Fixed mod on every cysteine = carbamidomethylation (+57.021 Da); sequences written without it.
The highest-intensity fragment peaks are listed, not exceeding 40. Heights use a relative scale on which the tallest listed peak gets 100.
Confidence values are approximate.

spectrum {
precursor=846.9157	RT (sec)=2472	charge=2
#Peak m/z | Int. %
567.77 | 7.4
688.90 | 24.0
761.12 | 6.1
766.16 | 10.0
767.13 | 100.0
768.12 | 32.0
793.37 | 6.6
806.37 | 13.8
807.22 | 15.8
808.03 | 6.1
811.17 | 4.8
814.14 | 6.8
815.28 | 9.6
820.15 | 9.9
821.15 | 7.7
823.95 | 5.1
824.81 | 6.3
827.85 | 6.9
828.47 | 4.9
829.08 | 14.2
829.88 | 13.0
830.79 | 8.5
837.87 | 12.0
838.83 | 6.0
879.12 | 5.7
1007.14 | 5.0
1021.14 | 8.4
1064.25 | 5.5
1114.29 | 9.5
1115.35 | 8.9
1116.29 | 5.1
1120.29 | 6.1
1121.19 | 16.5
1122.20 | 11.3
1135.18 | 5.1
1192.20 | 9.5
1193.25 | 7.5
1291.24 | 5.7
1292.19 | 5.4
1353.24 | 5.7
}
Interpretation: NSTVVAGGGAIDM[Oxidation]EISR
Estimated probability: 90%
PTMs: oxidation on M13 | Calculated mass: 1691.8148 Da | Precursor error: +1.2 ppm | Share of listed intensity explained: 22% | Bonds covered: 7 of 16 | Measured neutral mass: 1691.817 Da | Stretches of unproven order: N1-V4, G9-A10, D12-R17
Matched peaks: 766.16 = y6, 814.14 = b10, 837.87 = p-18^2, 879.12 = y7, 1007.14 = y9, 1064.25 = y10, 1121.19 = y11, 1122.20 = y11 iso1, 1192.20 = y12, 1193.25 = y12 iso1, 1291.24 = y13, 1292.19 = y13 iso1

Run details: The peptides come from proteins digested with trypsin. Precursor fragmentation: CID. Low-resolution MS/MS; allow 0.5 m/z on fragment masses.